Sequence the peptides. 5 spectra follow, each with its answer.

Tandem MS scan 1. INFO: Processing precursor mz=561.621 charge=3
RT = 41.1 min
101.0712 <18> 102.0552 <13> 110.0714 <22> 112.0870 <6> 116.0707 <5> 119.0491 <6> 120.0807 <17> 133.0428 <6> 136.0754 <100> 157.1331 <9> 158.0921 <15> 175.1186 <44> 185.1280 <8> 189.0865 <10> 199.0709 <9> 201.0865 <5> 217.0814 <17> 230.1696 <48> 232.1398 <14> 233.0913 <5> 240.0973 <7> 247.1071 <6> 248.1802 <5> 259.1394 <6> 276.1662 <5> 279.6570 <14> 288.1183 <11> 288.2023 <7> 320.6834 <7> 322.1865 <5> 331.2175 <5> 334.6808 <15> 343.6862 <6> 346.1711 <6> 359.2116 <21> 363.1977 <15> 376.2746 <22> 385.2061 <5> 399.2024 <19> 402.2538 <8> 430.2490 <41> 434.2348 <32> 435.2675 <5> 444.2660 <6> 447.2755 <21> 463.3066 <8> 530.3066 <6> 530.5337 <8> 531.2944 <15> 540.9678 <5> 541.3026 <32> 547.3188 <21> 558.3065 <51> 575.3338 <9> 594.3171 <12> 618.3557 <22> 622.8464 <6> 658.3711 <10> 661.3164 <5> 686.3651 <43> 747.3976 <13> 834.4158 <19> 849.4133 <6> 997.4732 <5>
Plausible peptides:
* [TMT6plex]-EAQQYSEALASTR (prob. 99%)
Modified residues: a TMT 6/10/11-plex tag on the N-terminus; Backbone bonds with an ion: 11 of 12; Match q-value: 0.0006
Peak labels:
101.0712 <18> [immonium Q] 102.0552 <13> [immonium E] 110.0714 <22> [unknown] 112.0870 <6> [immonium R-NH3] 116.0707 <5> [unknown] 119.0491 <6> [unknown] 120.0807 <17> [unknown] 133.0428 <6> [unknown] 136.0754 <100> [immonium Y] 157.1331 <9> [int(AL-CO)] 158.0921 <15> [y1-NH3+] 175.1186 <44> [y1+] 185.1280 <8> [int(AL)] 189.0865 <10> [int(ST)] 199.0709 <9> [int(SE-H2O)] 201.0865 <5> [int(EA)] 217.0814 <17> [int(SE)] 230.1696 <48> [whole tag] 232.1398 <14> [unknown] 233.0913 <5> [unknown] 240.0973 <7> [unknown] 247.1071 <6> [unknown] 248.1802 <5> [unknown] 259.1394 <6> [y2-NH3+] 276.1662 <5> [y2+] 279.6570 <14> [unknown] 288.1183 <11> [int(SEA)] 288.2023 <7> [unknown] 320.6834 <7> [unknown] 322.1865 <5> [unknown] 331.2175 <5> [a1+] 334.6808 <15> [unknown] 343.6862 <6> [unknown] 346.1711 <6> [y3-NH3+] 359.2116 <21> [b1+] 363.1977 <15> [y3+] 376.2746 <22> [unknown] 385.2061 <5> [int(EALA)] 399.2024 <19> [unknown] 402.2538 <8> [a2+] 430.2490 <41> [b2+] 434.2348 <32> [y4+] 435.2675 <5> [unknown] 444.2660 <6> [unknown] 447.2755 <21> [unknown] 463.3066 <8> [unknown] 530.3066 <6> [a3+] 530.5337 <8> [unknown] 531.2944 <15> [unknown] 540.9678 <5> [unknown] 541.3026 <32> [unknown] 547.3188 <21> [y5+] 558.3065 <51> [b3+] 575.3338 <9> [unknown] 594.3171 <12> [unknown] 618.3557 <22> [y6+] 622.8464 <6> [unknown] 658.3711 <10> [a4+] 661.3164 <5> [unknown] 686.3651 <43> [b4+] 747.3976 <13> [y7+] 834.4158 <19> [unknown] 849.4133 <6> [unknown] 997.4732 <5> [unknown]

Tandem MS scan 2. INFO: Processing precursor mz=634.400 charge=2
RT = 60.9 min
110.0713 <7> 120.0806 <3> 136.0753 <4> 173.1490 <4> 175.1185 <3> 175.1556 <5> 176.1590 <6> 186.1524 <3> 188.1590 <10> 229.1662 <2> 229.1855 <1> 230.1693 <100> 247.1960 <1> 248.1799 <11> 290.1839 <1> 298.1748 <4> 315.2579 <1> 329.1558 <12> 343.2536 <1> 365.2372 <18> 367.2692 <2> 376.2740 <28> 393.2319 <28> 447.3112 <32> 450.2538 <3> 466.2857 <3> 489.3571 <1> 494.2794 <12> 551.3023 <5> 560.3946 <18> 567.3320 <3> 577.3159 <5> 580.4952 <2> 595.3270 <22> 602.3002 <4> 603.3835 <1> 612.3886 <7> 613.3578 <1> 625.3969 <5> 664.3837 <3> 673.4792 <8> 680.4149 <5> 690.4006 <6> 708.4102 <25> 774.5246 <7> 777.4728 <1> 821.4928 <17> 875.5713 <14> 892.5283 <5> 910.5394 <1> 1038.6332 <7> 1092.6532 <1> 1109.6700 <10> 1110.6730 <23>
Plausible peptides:
* [TMT6plex]-YTTLIAK[TMT6plex] (prob. 99%)
Modified residues: a TMT 6/10/11-plex tag on the N-terminus and a TMT 6/10/11-plex tag on K7; Backbone bonds with an ion: 6 of 6; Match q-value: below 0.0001
Peak labels:
110.0713 <7> [unknown] 120.0806 <3> [unknown] 136.0753 <4> [immonium Y] 173.1490 <4> [unknown] 175.1185 <3> [unknown] 175.1556 <5> [unknown] 176.1590 <6> [unknown] 186.1524 <3> [unknown] 188.1590 <10> [unknown] 229.1662 <2> [unknown] 229.1855 <1> [unknown] 230.1693 <100> [whole tag] 247.1960 <1> [unknown] 248.1799 <11> [unknown] 290.1839 <1> [unknown] 298.1748 <4> [unknown] 315.2579 <1> [unknown] 329.1558 <12> [unknown] 343.2536 <1> [unknown] 365.2372 <18> [a1+] 367.2692 <2> [unknown] 376.2740 <28> [y1+] 393.2319 <28> [b1+] 447.3112 <32> [y2+] 450.2538 <3> [unknown] 466.2857 <3> [a2+] 489.3571 <1> [unknown] 494.2794 <12> [b2+] 551.3023 <5> [unknown] 560.3946 <18> [y3+] 567.3320 <3> [a3+] 577.3159 <5> [b3-H2O+] 580.4952 <2> [unknown] 595.3270 <22> [b3+] 602.3002 <4> [unknown] 603.3835 <1> [unknown] 612.3886 <7> [unknown] 613.3578 <1> [unknown] 625.3969 <5> [prec-H2O++] 664.3837 <3> [unknown] 673.4792 <8> [y4+] 680.4149 <5> [a4+] 690.4006 <6> [b4-H2O+] 708.4102 <25> [b4+] 774.5246 <7> [y5+] 777.4728 <1> [unknown] 821.4928 <17> [b5+] 875.5713 <14> [y6+] 892.5283 <5> [b6+] 910.5394 <1> [unknown] 1038.6332 <7> [unknown] 1092.6532 <1> [unknown] 1109.6700 <10> [unknown] 1110.6730 <23> [unknown]

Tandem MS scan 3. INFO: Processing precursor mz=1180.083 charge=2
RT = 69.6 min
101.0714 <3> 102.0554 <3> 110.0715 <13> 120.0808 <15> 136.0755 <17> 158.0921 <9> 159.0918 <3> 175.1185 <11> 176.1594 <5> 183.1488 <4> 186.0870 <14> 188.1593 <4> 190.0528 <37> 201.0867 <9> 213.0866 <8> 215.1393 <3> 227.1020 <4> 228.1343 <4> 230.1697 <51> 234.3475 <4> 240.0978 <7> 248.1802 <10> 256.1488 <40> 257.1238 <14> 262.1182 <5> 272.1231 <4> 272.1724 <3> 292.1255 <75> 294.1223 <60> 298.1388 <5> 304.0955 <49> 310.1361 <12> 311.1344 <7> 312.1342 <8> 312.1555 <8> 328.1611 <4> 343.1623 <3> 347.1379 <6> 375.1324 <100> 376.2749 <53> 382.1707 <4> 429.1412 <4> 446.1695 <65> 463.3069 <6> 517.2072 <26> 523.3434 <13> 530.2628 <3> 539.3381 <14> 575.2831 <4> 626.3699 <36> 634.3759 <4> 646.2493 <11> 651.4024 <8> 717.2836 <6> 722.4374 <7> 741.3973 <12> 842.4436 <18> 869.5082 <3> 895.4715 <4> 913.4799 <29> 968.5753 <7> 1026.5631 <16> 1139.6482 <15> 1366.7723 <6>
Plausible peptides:
* [Acetyl]-M[Oxidation]NAAAEAEFNILLATDSYK[TMT6plex] (prob. 99%)
Modified residues: acetylation on the N-terminus, oxidation on M1 and a TMT 6/10/11-plex tag on K19; Backbone bonds with an ion: 16 of 18; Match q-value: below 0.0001
Peak labels:
101.0714 <3> [unknown] 102.0554 <3> [immonium E] 110.0715 <13> [unknown] 120.0808 <15> [immonium F] 136.0755 <17> [immonium Y] 158.0921 <9> [int(NA-CO)] 159.0918 <3> [unknown] 175.1185 <11> [unknown] 176.1594 <5> [unknown] 183.1488 <4> [unknown] 186.0870 <14> [int(NA)] 188.1593 <4> [unknown] 190.0528 <37> [b1+] 201.0867 <9> [int(AE)] 213.0866 <8> [unknown] 215.1393 <3> [unknown] 227.1020 <4> [unknown] 228.1343 <4> [int(NI)] 230.1697 <51> [whole tag] 234.3475 <4> [unknown] 240.0978 <7> [b2-CH4SO+] 248.1802 <10> [unknown] 256.1488 <40> [unknown] 257.1238 <14> [int(NAA)] 262.1182 <5> [int(FN)] 272.1231 <4> [int(AAE)] 272.1724 <3> [unknown] 292.1255 <75> [unknown] 294.1223 <60> [unknown] 298.1388 <5> [unknown] 304.0955 <49> [b2+] 310.1361 <12> [unknown] 311.1344 <7> [b3-CH4SO+] 312.1342 <8> [unknown] 312.1555 <8> [unknown] 328.1611 <4> [int(NAAA)] 343.1623 <3> [int(AAAE)] 347.1379 <6> [a3+] 375.1324 <100> [b3+] 376.2749 <53> [y1+] 382.1707 <4> [b4-CH4SO+] 429.1412 <4> [b4-NH3+] 446.1695 <65> [b4+] 463.3069 <6> [unknown] 517.2072 <26> [b5+] 523.3434 <13> [unknown] 530.2628 <3> [unknown] 539.3381 <14> [y2+] 575.2831 <4> [unknown] 626.3699 <36> [y3+] 634.3759 <4> [unknown] 646.2493 <11> [b6+] 651.4024 <8> [unknown] 717.2836 <6> [b7+] 722.4374 <7> [unknown] 741.3973 <12> [y4+] 842.4436 <18> [y5+] 869.5082 <3> [unknown] 895.4715 <4> [y6-H2O+] 913.4799 <29> [y6+] 968.5753 <7> [unknown] 1026.5631 <16> [y7+] 1139.6482 <15> [y8+] 1366.7723 <6> [y10+]

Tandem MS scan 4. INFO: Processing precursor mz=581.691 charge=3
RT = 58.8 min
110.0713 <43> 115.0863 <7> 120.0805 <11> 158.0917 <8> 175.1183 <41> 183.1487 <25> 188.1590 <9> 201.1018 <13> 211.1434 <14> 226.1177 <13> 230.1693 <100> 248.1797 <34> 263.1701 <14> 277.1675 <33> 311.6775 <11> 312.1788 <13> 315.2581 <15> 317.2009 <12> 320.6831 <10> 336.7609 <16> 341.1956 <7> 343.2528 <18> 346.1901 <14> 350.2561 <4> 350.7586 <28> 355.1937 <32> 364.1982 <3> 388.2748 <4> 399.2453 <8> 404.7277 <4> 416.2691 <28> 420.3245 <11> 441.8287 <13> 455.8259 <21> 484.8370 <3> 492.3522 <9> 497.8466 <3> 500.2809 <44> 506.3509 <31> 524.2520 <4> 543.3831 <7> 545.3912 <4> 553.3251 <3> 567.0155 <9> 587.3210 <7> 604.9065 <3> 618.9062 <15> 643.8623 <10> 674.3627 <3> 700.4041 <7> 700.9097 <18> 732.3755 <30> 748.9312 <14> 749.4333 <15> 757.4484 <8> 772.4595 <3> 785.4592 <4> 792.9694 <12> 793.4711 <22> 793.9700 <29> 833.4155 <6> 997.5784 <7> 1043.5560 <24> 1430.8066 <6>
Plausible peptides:
* [TMT6plex]-IK[TMT6plex]PLTPQFQGR (prob. 95%)
Modified residues: a TMT 6/10/11-plex tag on the N-terminus and a TMT 6/10/11-plex tag on K2; Backbone bonds with an ion: 6 of 10; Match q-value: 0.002
Peak labels:
110.0713 <43> [unknown] 115.0863 <7> [unknown] 120.0805 <11> [immonium F] 158.0917 <8> [y1-NH3+] 175.1183 <41> [y1+] 183.1487 <25> [unknown] 188.1590 <9> [unknown] 201.1018 <13> [unknown] 211.1434 <14> [unknown] 226.1177 <13> [unknown] 230.1693 <100> [whole tag] 248.1797 <34> [unknown] 263.1701 <14> [unknown] 277.1675 <33> [unknown] 311.6775 <11> [unknown] 312.1788 <13> [unknown] 315.2581 <15> [a1+] 317.2009 <12> [unknown] 320.6831 <10> [unknown] 336.7609 <16> [unknown] 341.1956 <7> [unknown] 343.2528 <18> [b1+] 346.1901 <14> [unknown] 350.2561 <4> [unknown] 350.7586 <28> [b2++] 355.1937 <32> [unknown] 364.1982 <3> [unknown] 388.2748 <4> [unknown] 399.2453 <8> [unknown] 404.7277 <4> [unknown] 416.2691 <28> [unknown] 420.3245 <11> [unknown] 441.8287 <13> [unknown] 455.8259 <21> [b4++] 484.8370 <3> [unknown] 492.3522 <9> [unknown] 497.8466 <3> [unknown] 500.2809 <44> [unknown] 506.3509 <31> [b5++] 524.2520 <4> [unknown] 543.3831 <7> [unknown] 545.3912 <4> [unknown] 553.3251 <3> [unknown] 567.0155 <9> [unknown] 587.3210 <7> [unknown] 604.9065 <3> [unknown] 618.9062 <15> [b7++] 643.8623 <10> [unknown] 674.3627 <3> [unknown] 700.4041 <7> [unknown] 700.9097 <18> [y10++] 732.3755 <30> [y6+] 748.9312 <14> [unknown] 749.4333 <15> [unknown] 757.4484 <8> [unknown] 772.4595 <3> [unknown] 785.4592 <4> [unknown] 792.9694 <12> [unknown] 793.4711 <22> [unknown] 793.9700 <29> [unknown] 833.4155 <6> [y7+] 997.5784 <7> [unknown] 1043.5560 <24> [y9+] 1430.8066 <6> [unknown]

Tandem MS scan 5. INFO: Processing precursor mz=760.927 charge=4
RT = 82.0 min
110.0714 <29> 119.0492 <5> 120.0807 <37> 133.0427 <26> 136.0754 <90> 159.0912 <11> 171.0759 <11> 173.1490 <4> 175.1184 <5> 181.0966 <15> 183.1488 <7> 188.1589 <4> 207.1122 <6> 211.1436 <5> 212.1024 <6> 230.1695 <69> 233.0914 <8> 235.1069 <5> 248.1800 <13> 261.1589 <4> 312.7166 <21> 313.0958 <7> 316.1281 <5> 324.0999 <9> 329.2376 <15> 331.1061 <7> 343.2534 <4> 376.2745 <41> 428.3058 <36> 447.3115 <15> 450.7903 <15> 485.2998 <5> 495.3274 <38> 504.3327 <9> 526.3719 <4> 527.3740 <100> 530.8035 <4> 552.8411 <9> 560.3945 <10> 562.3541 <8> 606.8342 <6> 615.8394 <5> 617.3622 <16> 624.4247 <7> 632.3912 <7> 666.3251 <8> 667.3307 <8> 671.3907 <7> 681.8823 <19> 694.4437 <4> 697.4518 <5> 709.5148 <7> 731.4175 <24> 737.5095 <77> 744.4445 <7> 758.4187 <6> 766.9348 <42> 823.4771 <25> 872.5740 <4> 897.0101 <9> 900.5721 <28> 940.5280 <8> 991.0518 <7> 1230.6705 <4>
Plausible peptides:
* [TMT6plex]-VVVPIYC[Carbamidomethyl]TSFLAVEEDK[TMT6plex]QQK[TMT6plex] (prob. 99%)
Modified residues: a TMT 6/10/11-plex tag on the N-terminus, carbamidomethylation on C7, a TMT 6/10/11-plex tag on K17 and a TMT 6/10/11-plex tag on K20; Backbone bonds with an ion: 19 of 19; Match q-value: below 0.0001
Peak labels:
110.0714 <29> [unknown] 119.0492 <5> [unknown] 120.0807 <37> [immonium F] 133.0427 <26> [immonium C(cam)] 136.0754 <90> [immonium Y] 159.0912 <11> [unknown] 171.0759 <11> [unknown] 173.1490 <4> [unknown] 175.1184 <5> [unknown] 181.0966 <15> [unknown] 183.1488 <7> [int(PI-CO)] 188.1589 <4> [unknown] 207.1122 <6> [int(SF-CO)] 211.1436 <5> [int(PI)] 212.1024 <6> [unknown] 230.1695 <69> [whole tag] 233.0914 <8> [unknown] 235.1069 <5> [int(SF)] 248.1800 <13> [unknown] 261.1589 <4> [int(FL)] 312.7166 <21> [unknown] 313.0958 <7> [unknown] 316.1281 <5> [unknown] 324.0999 <9> [int(YC[Carbamidomethyl])] 329.2376 <15> [b1+] 331.1061 <7> [unknown] 343.2534 <4> [unknown] 376.2745 <41> [y1+] 428.3058 <36> [b2+] 447.3115 <15> [unknown] 450.7903 <15> [unknown] 485.2998 <5> [unknown] 495.3274 <38> [y4++] 504.3327 <9> [y2+] 526.3719 <4> [unknown] 527.3740 <100> [b3+] 530.8035 <4> [unknown] 552.8411 <9> [y5++] 560.3945 <10> [unknown] 562.3541 <8> [unknown] 606.8342 <6> [unknown] 615.8394 <5> [unknown] 617.3622 <16> [y6++] 624.4247 <7> [b4+] 632.3912 <7> [y3+] 666.3251 <8> [unknown] 667.3307 <8> [unknown] 671.3907 <7> [unknown] 681.8823 <19> [y7++] 694.4437 <4> [unknown] 697.4518 <5> [unknown] 709.5148 <7> [a5+] 731.4175 <24> [y8++] 737.5095 <77> [b5+] 744.4445 <7> [unknown] 758.4187 <6> [y9-NH3++] 766.9348 <42> [y9++] 823.4771 <25> [y10++] 872.5740 <4> [a6+] 897.0101 <9> [y11++] 900.5721 <28> [b6+] 940.5280 <8> [y12++] 991.0518 <7> [y13++] 1230.6705 <4> [b9-H2O+]

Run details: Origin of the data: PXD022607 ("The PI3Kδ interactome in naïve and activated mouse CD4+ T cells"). The sample comes from Mus musculus. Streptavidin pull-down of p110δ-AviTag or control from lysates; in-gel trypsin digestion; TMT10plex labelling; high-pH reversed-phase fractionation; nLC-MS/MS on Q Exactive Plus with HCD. Enzyme: trypsin. Mass spectrometer: Q Exactive Plus. Fragmentation method: HCD.